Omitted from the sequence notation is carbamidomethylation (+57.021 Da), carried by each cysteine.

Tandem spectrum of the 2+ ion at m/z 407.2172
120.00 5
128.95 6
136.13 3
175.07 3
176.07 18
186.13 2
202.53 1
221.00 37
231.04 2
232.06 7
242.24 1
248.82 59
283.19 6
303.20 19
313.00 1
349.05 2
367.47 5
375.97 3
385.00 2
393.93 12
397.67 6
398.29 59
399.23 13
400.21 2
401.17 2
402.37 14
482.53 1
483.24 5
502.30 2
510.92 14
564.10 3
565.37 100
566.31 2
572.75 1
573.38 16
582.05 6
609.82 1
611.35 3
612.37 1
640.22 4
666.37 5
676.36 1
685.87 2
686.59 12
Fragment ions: 136.13 immonium Y; 175.07 y1; 221.00 a2; 232.06 y2; 248.82 b2; 283.19 y5 2+; 303.20 y3; 393.93 b3-H2O; 398.29 parent-H2O 2+; 402.37 y4; 483.24 a4; 510.92 b4; 564.10 b5-H2O; 565.37 y5; 566.31 y5 13C; 582.05 b5; 611.35 a6; 666.37 y6
Top hit: FTYVAGR (99%)
PTMs: none | Error: +2.2 ppm | Share of listed intensity explained: 76% | Bond coverage: 6 of 6 | Protein match: Isoleucine--tRNA ligase (ileS, B2UM84) | Organism: Akkermansia muciniphila | Observed mass: 812.420 Da | Order taken from the database: none

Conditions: Source organism: Akkermansia muciniphila ATCC BAA-835. Sample conditions: strain: Muc T (ATCC BAA-835); material: cells; genotype: wild type; medium: basal medium with 0.5% purified mucin; time: 15 h. The peptides come from proteins digested with trypsin. Fragment spectra were generated by CID and measured on LTQ Orbitrap. Fragment m/z values are accurate only to about 0.5.